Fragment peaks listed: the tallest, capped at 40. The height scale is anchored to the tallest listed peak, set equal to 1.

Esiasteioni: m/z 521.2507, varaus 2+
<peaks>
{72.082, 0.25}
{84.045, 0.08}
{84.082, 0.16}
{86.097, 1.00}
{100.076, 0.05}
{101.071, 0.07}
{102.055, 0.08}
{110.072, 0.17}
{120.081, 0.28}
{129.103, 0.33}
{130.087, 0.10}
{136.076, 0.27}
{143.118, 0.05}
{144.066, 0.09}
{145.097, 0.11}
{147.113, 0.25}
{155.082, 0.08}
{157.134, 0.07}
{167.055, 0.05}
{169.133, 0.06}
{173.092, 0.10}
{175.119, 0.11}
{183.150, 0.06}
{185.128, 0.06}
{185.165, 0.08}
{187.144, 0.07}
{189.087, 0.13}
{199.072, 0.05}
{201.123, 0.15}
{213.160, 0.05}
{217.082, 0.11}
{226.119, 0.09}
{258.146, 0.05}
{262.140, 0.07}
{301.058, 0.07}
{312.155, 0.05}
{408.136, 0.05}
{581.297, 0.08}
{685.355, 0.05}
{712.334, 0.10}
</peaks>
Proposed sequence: DTLMSAFEK (very strong)
Calculated monoisotopic mass: 1040.4848 Da; Error: +1.9 ppm; Share of listed intensity explained: 55%; Cleavages seen: 4 of 8; Protein: Pre-mRNA-processing factor 6 (prp-6, Q9GRZ2); Location: 655-663; Residues whose order the peaks leave open: D1-T2, S5-E8
Peak labels: 84.045: E-18 immonium, 84.082: K-17 immonium, 86.097: L/I immonium, 102.055: E immonium, 120.081: F immonium, 129.103: y1-18, 130.087: y1-17, 147.113: y1, 189.087: a2, 199.072: b2-18, 217.082: b2, 258.146: y2-18, 312.155: b3-18, 581.297: y5, 712.334: y6

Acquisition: Species listed for the study: Caenorhabditis elegans and Homo sapiens. For digestion, trypsin was used. Tandem mass spectra were obtained on Q Exactive HF by means of HCD fragmentation.